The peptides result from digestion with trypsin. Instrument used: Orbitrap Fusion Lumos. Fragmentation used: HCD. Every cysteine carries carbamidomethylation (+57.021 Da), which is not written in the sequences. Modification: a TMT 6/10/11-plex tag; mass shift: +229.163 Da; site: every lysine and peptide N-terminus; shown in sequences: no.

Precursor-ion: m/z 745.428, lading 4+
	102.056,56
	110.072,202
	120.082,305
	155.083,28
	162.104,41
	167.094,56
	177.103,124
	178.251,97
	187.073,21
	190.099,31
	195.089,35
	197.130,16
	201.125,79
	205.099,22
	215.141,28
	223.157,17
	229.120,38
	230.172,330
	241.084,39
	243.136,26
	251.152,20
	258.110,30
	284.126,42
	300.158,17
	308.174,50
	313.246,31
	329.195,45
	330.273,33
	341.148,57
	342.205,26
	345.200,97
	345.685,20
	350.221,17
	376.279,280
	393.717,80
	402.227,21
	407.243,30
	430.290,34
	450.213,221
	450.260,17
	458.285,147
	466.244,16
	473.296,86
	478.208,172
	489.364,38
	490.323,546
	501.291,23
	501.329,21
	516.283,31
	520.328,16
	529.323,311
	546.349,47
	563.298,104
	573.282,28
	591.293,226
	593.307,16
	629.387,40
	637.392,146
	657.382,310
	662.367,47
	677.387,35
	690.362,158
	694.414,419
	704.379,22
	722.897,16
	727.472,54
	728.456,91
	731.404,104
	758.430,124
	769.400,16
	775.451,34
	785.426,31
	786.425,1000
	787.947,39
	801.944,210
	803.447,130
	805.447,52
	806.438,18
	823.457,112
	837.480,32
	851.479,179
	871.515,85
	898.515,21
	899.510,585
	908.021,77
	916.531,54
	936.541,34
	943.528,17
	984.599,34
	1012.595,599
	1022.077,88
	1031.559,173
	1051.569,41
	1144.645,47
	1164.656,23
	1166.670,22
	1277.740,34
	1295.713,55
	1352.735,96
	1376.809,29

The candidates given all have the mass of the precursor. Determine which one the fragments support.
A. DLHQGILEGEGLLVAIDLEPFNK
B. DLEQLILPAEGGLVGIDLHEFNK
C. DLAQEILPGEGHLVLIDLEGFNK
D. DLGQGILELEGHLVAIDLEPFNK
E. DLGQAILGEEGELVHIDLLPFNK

Result: C, DLAQEILPGEGHLVLIDLEGFNK.

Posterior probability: 99%
Annotated peaks:
b5	786.425
b7	1012.595
b6	899.510
y2	490.323
y4	694.414
whole tag	230.172
b3	529.323
b4	657.382
Imm-F	120.082
y1	376.279
int. PGEGHL	591.293
b13^2	801.944
Imm-H	110.072
b14^2	851.479
int. PGEGH	478.208
b2	458.285
y3	637.392
int. GF-CO	177.103
a5	758.430
y5	823.457
b1	345.200
b11	1352.735
b17^2	1022.077
y2-NH3	473.296
a6	871.515
int. ID-CO	201.125
b15^2	908.021
int. PGEG	341.148
Imm-E	102.056
int. GH-CO	167.094
b10	1295.713
y5-H2O	805.447
int. GHL	308.174
int. PGE	284.126
y7	1051.569
a4	629.387
int. ID	229.120
y4-NH3	677.387
int. GH	195.089
y6	936.541
a2	430.290
a7	984.599
y9	1277.740
int. QE	258.110
int. GHLV	407.243
y10	1376.809
int. EI-CO	215.141
int. PG	155.083
int. LID	342.205
int. EI	243.136
y8	1164.656
b9	1166.670
int. GF	205.099
int. GE	187.073
a3	501.329
int. HL	251.152
y5-NH3	806.438
int. HL-CO	223.157
int. LEG	300.158
int. HLV	350.221
b5-NH3	769.400